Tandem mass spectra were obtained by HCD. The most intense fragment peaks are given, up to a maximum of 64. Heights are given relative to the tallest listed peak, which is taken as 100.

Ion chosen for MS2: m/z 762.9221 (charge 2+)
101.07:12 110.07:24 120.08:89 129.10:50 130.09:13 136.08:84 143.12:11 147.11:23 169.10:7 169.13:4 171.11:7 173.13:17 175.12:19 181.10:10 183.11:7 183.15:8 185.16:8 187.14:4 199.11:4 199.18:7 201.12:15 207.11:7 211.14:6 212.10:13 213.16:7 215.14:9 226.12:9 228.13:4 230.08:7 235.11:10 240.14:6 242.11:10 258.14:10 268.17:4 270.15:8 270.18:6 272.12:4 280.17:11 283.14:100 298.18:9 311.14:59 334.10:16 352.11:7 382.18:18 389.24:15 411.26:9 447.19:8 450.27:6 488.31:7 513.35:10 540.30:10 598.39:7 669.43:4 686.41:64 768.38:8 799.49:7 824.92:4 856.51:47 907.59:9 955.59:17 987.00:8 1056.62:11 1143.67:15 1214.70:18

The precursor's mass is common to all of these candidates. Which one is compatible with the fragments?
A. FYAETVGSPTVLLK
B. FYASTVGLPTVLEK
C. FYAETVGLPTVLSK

Best fit: B
b and y ion matches: 5 for A, 12 for B and 5 for C.

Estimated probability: 0.99
Assigned peaks:
120.08  immonium F
129.10  y1-H2O+
130.09  y1-NH3+
136.08  immonium Y
143.12  int GL-CO
147.11  y1+
171.11  int GL
173.13  int TV-CO
181.10  int PT-H2O
183.11  int TV-H2O
183.15  int LP-CO
185.16  int VL-CO
199.11  int PT
201.12  int TV
207.11  int YA-CO
211.14  int LP
213.16  int VL
235.11  int YA
258.14  y2-H2O+
268.17  int GLP
270.18  int VGL
280.17  int PTV-H2O
283.14  a2+
298.18  int PTV
311.14  b2+
382.18  b3+
389.24  y3+
411.26  int LPTV
488.31  y4+
540.30  int PTVLE
686.41  y6+
799.49  y7+
856.51  y8+
955.59  y9+
1056.62  y10+
1143.67  y11+
1214.70  y12+